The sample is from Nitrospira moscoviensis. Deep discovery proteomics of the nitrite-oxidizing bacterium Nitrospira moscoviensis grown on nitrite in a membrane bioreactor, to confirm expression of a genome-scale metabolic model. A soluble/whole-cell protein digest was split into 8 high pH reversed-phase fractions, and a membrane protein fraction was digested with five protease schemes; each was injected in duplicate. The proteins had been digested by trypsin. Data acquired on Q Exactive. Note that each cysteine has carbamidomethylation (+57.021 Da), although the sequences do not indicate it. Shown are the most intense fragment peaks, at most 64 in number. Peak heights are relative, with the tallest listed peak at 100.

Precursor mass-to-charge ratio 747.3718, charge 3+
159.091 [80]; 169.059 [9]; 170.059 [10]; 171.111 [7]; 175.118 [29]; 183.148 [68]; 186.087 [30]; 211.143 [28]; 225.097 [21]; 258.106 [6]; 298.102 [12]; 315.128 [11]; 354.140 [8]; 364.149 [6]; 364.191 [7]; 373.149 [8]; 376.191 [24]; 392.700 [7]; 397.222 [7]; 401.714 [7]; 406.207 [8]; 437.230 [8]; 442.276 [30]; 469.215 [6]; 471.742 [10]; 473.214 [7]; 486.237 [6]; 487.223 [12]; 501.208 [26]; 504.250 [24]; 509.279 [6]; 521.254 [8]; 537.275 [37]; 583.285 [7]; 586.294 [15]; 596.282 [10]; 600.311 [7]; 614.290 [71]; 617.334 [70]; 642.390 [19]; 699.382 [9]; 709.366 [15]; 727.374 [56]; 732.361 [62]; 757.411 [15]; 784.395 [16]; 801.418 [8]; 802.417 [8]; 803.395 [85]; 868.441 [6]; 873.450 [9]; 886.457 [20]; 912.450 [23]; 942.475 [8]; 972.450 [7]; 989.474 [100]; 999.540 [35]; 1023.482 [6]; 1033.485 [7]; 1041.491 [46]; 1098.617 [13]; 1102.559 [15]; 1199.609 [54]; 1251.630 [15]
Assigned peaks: 175.118 y1 +R, 376.191 y3 +SN, 504.250 y4 +Q, 617.334 y5 +I, 732.361 y6 +D, 803.395 y7 +A, 989.474 y8 +W, 1102.559 y9 +I, 1199.609 y10 +P, 600.311 y10^2, 225.097 b2 +HS, 354.140 b3 +E, 501.208 b4 +F, 614.290 b5 +L, 727.374 b6 +L, 364.191 b6^2, 784.395 b7 +G, 392.700 b7^2, 912.450 b8 +Q, 1041.491 b9 +E, 521.254 b9^2, 1251.630 b11 +PI, 486.237 y4-H2O, 487.223 y4-NH3, 972.450 y8-NH3, 596.282 b5-H2O, 709.366 b6-H2O, 1023.482 b9-H2O, 473.214 a4, 586.294 a5, 699.382 a6, 171.111 int LG, 183.148 int PI-CO, 186.087 int GQ, 211.143 int PI, 258.106 int QE, 315.128 int GQE, 364.149 int SEF, 373.149 int WAD, 397.222 int PIW, 583.285 int PIWAD, 159.091 immonium W
Suggested sequence: HSEFLLGQEPIWADIQSNR
Assignment confidence: 0.99
Modified residues: none; Mass error: -3.8 ppm; From protein: Novel STAND NTPase 5 domain-containing protein (NITMOv2_0746, A0A0K2G995); Organism: Nitrospira moscoviensis